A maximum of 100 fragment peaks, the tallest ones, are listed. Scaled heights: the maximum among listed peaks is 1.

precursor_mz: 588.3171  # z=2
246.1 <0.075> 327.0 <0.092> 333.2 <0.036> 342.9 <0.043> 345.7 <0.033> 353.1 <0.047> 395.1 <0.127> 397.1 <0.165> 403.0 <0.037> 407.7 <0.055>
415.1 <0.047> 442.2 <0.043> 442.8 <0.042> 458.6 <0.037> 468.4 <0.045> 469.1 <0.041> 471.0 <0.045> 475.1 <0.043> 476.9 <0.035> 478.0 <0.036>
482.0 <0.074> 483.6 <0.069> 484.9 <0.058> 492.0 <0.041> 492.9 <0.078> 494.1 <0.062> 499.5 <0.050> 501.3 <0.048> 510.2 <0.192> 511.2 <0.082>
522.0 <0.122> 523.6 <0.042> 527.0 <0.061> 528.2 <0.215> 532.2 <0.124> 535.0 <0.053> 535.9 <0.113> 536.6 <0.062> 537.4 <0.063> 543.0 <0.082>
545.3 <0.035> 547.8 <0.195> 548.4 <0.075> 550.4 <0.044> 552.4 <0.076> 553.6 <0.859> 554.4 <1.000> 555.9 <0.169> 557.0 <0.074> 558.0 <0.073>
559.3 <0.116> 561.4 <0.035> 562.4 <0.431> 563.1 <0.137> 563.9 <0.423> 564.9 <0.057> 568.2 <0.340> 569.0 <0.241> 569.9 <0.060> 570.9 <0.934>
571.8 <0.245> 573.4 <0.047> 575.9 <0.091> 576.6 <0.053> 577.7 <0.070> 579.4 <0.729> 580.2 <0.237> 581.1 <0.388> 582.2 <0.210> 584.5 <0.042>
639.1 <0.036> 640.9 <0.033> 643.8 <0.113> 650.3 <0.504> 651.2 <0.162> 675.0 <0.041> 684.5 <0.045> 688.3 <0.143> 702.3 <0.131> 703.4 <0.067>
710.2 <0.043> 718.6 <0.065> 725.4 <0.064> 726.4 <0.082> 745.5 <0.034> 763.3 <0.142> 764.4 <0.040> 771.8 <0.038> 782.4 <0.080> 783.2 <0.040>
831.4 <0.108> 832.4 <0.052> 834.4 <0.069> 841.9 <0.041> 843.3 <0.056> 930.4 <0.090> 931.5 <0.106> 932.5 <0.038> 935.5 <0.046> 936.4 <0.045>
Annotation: no assignments
Call: unassigned
Observed mass: 1174.620 Da

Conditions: Digestion: trypsin. MS2 fragmentation method: CID. Fragments were measured at unit resolution, so match them within 0.5 m/z.